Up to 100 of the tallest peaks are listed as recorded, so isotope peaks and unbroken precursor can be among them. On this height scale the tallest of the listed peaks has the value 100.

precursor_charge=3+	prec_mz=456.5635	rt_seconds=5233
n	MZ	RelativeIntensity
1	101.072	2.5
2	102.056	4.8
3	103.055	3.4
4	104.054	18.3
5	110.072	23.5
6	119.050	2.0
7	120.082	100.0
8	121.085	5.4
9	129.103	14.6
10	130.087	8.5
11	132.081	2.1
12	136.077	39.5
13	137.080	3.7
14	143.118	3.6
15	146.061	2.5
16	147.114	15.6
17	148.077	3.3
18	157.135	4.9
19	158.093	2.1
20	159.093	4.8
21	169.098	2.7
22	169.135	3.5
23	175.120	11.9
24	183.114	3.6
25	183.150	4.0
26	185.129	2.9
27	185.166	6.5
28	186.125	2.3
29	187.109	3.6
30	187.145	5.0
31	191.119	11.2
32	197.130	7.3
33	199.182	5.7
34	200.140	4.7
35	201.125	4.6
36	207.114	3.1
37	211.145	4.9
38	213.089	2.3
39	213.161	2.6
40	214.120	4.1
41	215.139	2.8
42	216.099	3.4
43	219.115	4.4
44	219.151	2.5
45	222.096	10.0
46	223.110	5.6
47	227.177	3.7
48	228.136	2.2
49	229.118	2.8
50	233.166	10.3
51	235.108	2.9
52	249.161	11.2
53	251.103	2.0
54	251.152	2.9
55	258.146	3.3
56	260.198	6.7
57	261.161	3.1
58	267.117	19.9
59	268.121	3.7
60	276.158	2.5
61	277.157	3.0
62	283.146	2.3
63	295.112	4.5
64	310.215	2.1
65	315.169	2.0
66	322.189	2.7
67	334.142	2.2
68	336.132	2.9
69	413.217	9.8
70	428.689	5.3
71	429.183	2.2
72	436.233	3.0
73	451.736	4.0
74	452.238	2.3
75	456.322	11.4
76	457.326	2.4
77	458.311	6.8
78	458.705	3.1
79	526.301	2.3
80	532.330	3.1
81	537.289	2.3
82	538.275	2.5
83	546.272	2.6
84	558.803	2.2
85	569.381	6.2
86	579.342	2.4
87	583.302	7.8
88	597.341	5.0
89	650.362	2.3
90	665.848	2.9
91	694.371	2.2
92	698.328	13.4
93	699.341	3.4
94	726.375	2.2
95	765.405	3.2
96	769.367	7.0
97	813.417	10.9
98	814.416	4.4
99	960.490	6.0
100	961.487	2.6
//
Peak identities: 102.056 is E immonium | 104.054 is M immonium | 110.072 is H immonium | 120.082 is F immonium | 121.085 is F immonium isotope | 129.103 is y1-H2O+ | 130.087 is y1-NH3+ | 136.077 is Y immonium | 137.080 is Y immonium isotope | 147.114 is y1+ | 157.135 is internal AL-CO | 185.129 is internal AL | 207.114 is y3++ | 233.166 is internal LF-CO | 235.108 is internal FS | 249.161 is internal YL-CO | 251.152 is internal LH | 258.146 is y2-H2O+ | 261.161 is internal LF | 267.117 is a2+ | 268.121 is a2+ isotope | 276.158 is y2+ | 277.157 is internal YL | 295.112 is b2+ | 322.189 is internal ALH | 413.217 is y3+ | 526.301 is y4+ | 537.289 is y9++ | 597.341 is y5+ | 726.375 is y6+ | 813.417 is y7+ | 814.416 is y7+ isotope | 960.490 is y8+ | 961.487 is y8+ isotope
Likeliest peptide: MYLFSEALHEK (secure)
Monoisotopic mass: 1366.6591 Da
Matched intensity: 57%
Bond coverage: 9 of 10
Protein: RFX-type winged-helix domain-containing protein (RSC9, Q5AA11)
Location: 308-318
Precursor neutral mass: 1366.669 Da
Order not shown by the fragments: M1-Y2

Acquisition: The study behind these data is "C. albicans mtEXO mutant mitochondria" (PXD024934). organism=Candida albicans. The study examines how loss of the main mitochondrial RNA-degrading complex (mtEXO) changes the mitochondrial proteome of Candida albicans. Proteins from mitochondria isolated from mutant and control strains were compared by LC-MS/MS. Experimental condition: material: isolated mitochondria; extract: FASP trypsin digest. The peptides result from digestion with trypsin. Instrument and fragmentation method: LTQ Orbitrap Elite, HCD.